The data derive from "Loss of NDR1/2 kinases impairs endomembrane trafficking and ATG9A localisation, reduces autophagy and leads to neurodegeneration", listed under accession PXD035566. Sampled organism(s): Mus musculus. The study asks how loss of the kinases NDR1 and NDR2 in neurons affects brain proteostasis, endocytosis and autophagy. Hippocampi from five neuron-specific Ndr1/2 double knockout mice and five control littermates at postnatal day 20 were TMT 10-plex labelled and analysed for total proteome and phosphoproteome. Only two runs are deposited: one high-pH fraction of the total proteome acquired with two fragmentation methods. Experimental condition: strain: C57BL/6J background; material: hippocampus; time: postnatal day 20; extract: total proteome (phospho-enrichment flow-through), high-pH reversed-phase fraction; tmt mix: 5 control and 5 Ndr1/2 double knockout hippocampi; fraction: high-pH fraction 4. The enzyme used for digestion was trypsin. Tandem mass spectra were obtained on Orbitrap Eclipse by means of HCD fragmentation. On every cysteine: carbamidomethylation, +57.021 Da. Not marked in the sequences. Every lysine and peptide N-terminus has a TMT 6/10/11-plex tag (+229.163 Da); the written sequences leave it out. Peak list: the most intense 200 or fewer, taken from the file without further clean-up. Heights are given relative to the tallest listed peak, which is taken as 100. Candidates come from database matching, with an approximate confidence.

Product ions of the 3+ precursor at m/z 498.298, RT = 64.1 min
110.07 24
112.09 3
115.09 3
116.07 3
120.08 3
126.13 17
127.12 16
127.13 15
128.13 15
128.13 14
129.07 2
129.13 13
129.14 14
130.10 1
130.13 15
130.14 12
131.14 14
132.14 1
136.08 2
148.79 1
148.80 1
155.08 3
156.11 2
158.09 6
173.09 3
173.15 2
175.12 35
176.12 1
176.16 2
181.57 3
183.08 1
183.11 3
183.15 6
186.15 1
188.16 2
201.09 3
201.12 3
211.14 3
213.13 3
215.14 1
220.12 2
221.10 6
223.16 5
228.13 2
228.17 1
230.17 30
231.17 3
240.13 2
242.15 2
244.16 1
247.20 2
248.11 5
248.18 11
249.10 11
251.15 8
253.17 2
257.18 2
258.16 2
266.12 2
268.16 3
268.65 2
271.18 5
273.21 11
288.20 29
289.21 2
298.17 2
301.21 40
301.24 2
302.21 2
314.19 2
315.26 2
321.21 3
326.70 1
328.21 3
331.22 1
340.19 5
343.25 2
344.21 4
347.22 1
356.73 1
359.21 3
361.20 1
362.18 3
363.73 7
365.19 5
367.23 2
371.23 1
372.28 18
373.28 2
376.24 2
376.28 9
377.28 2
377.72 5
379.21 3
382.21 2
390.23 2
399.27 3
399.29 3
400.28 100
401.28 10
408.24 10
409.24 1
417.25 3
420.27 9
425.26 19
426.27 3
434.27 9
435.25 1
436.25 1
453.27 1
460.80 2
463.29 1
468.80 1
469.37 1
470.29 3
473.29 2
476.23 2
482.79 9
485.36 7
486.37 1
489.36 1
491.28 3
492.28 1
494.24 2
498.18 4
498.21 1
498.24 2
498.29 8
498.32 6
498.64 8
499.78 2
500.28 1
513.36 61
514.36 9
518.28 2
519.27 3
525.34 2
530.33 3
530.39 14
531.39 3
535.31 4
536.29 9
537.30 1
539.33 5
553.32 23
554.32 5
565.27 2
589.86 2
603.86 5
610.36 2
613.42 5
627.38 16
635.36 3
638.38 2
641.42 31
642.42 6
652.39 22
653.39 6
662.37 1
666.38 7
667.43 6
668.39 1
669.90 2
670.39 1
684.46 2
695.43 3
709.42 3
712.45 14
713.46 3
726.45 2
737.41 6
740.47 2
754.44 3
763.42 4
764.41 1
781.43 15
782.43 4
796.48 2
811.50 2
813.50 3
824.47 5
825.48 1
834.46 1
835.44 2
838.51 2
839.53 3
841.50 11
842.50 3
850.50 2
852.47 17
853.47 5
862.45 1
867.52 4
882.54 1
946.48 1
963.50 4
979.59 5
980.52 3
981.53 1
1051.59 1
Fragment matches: 175.12 -> y1 | 288.20 -> y2 | 425.26 -> y3 | 213.13 -> y3++ | 553.32 -> y4 | 652.39 -> y5 | 326.70 -> y5++ | 781.43 -> y6 | 852.47 -> y7 | 980.52 -> y8 | 301.21 -> b1 | 400.28 -> b2 | 513.36 -> b3 | 641.42 -> b4 | 712.45 -> b5 | 841.50 -> b6 | 158.09 -> y1-NH3 | 271.18 -> y2-NH3 | 408.24 -> y3-NH3 | 535.31 -> y4-H2O | 536.29 -> y4-NH3 | 268.65 -> y4-NH3++ | 635.36 -> y5-NH3 | 763.42 -> y6-H2O | 382.21 -> y6-H2O++ | 834.46 -> y7-H2O | 835.44 -> y7-NH3 | 963.50 -> y8-NH3 | 695.43 -> b5-NH3 | 824.47 -> b6-NH3 | 1051.59 -> b8-NH3 | 273.21 -> a1 | 372.28 -> a2 | 485.36 -> a3 | 613.42 -> a4 | 684.46 -> a5 | 813.50 -> a6 | 173.09 -> int(AE-CO) | 183.08 -> int(AE-H2O) | 201.09 -> int(AE) | 223.16 -> int(HL-CO) | 228.13 -> int(VQ) | 242.15 -> int(LQ) | 251.15 -> int(HL) | 266.12 -> int(QH) | 365.19 -> int(VQH) | 379.21 -> int(QHL) | 494.24 -> int(EVQH) | 110.07 -> H immonium | 112.09 -> R-NH3 immonium | 230.17 -> cleaved tag | 126.13 -> tag reporter | 127.12 -> tag reporter | 127.13 -> tag reporter | 128.13 -> tag reporter | 128.13 -> tag reporter | 129.13 -> tag reporter | 129.14 -> tag reporter | 130.13 -> tag reporter | 130.14 -> tag reporter | 131.14 -> tag reporter | 132.14 -> tag reporter M+1 | 176.12 -> y1 M+1 | 231.17 -> cleaved tag M+1 | 289.21 -> y2 M+1 | 302.21 -> b1 M+1 | 373.28 -> a2 M+1 | 401.28 -> b2 M+1 | 409.24 -> y3-NH3 M+1 | 426.27 -> y3 M+1 | 486.37 -> a3 M+1 | 514.36 -> b3 M+1 | 537.30 -> y4-NH3 M+1 | 554.32 -> y4 M+1 | 642.42 -> b4 M+1 | 653.39 -> y5 M+1 | 713.46 -> b5 M+1 | 782.43 -> y6 M+1 | 825.48 -> b6-NH3 M+1 | 842.50 -> b6 M+1 | 853.47 -> y7 M+1 | 981.53 -> y8 M+1
Possible peptides:
* AVLQAEVQHLR (prob. 0.99)
Mods: only the fixed ones
Chemical formula: C63[13C]4H114N19[15N]O18
Precursor neutral mass: 1491.872 Da
Order taken from the database: none